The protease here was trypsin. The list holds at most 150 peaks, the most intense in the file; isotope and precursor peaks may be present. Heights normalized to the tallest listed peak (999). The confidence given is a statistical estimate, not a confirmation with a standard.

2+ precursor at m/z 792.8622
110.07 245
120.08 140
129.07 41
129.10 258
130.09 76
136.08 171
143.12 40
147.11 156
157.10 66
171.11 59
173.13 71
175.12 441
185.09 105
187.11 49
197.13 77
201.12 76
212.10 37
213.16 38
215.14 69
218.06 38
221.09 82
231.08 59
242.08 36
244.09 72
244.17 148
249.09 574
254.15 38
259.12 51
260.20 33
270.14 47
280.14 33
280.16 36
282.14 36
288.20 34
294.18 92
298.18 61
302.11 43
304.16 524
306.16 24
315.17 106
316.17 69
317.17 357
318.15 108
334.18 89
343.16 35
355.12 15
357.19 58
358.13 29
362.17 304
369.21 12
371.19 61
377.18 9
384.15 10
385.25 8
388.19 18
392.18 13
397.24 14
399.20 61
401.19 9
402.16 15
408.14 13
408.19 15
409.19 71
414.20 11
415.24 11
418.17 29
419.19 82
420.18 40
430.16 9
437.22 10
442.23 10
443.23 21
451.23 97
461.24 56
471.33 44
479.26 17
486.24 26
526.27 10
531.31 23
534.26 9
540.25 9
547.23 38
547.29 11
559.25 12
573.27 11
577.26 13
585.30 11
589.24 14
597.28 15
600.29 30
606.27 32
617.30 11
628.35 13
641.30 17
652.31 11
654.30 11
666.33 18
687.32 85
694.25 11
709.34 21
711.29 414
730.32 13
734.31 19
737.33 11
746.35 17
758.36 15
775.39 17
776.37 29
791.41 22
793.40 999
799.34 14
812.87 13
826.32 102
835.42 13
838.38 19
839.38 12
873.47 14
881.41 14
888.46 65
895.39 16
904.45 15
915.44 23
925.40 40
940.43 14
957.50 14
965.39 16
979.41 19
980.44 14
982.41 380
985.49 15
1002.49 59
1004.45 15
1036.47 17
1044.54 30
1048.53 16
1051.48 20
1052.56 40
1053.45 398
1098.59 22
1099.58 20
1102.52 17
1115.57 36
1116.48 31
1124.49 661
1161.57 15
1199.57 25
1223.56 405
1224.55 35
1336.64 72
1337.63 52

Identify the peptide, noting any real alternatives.
M[Oxidation]TLVAAGVDYEDER (confident)

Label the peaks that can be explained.
129.07 AG internal; 129.10 GV-CO internal; 136.08 imm(Y); 143.12 VA-CO internal; 157.10 GV internal; 171.11 VA internal; 175.12 y(1); 185.09 b(2)-CH4SO; 197.13 TL-H2O internal; 213.16 LV internal; 215.14 TL internal; 221.09 a(2); 231.08 b(2)-H2O; 249.09 b(2); 298.18 b(3)-CH4SO; 304.16 y(2); 334.18 a(3); 343.16 AGVD internal; 362.17 b(3); 385.25 TLVA internal; 397.24 b(4)-CH4SO; 402.16 y(3)-NH3; 408.14 DYE internal; 419.19 y(3); 443.23 b(4)-H2O; 461.24 b(4); 711.29 y(5); 826.32 y(6); 925.40 y(7); 965.39 y(8)-NH3; 982.41 y(8); 1053.45 y(9); 1124.49 y(10); 1223.56 y(11); 1224.55 y(11) 13C; 1336.64 y(12)

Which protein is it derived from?
Glutathione S-transferase class-mu 28 kDa isozyme (GST28, P09792), residues 22 to 35; the same sequence is also encoded elsewhere (other genes: 2).

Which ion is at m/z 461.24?
Assignment for m/z 461.24: b(4), i.e. the first 4 residues (MTLV), charge 1+.

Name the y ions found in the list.
y1, y2, y3, y5, y6, y7, y8, y9, y10, y11 and y12.

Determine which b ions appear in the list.
b2, b3 and b4.